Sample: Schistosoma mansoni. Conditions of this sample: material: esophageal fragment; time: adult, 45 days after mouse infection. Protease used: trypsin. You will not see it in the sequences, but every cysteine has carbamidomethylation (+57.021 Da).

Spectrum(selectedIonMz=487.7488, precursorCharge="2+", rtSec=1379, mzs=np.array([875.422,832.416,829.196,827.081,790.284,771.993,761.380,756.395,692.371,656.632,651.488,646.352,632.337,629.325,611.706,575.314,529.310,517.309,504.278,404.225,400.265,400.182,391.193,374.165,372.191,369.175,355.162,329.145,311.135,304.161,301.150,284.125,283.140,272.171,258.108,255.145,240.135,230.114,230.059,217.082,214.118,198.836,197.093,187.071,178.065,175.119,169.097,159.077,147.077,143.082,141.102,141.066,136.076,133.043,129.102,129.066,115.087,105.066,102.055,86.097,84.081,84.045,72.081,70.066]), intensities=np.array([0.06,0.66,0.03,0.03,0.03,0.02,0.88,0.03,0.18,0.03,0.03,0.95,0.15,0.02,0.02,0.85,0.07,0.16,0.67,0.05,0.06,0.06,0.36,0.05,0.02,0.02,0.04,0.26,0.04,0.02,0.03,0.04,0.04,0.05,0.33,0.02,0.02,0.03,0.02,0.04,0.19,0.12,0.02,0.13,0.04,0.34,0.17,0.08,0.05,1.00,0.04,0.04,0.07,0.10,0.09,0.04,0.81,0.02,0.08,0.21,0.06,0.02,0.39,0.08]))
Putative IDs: {"AAADAAISER": "very high, 99%"}
Elemental formula: C39H67N13O16
Theoretical neutral mass: 973.4829 Da
Precursor mass error: +0.2 ppm
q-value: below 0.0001
Observed mass: 973.483 Da
Peak annotations:
b2 143.082
y6 646.352
y7 761.380
y5 575.314
a2 115.087
y4 504.278
y8 832.416
y3 391.193
y1 175.119
internal AAD 258.108
b4 329.145
L/I immonium 86.097
b3 214.118
internal AD 187.071
internal AD-CO 159.077
E immonium 102.055
b5 400.182
y3-NH3 374.165
b4-H2O 311.135
internal SE 217.082
a4 301.150
E-H2O immonium 84.045
y6-NH3 629.325
y2 304.161
y7-H2O++ 372.191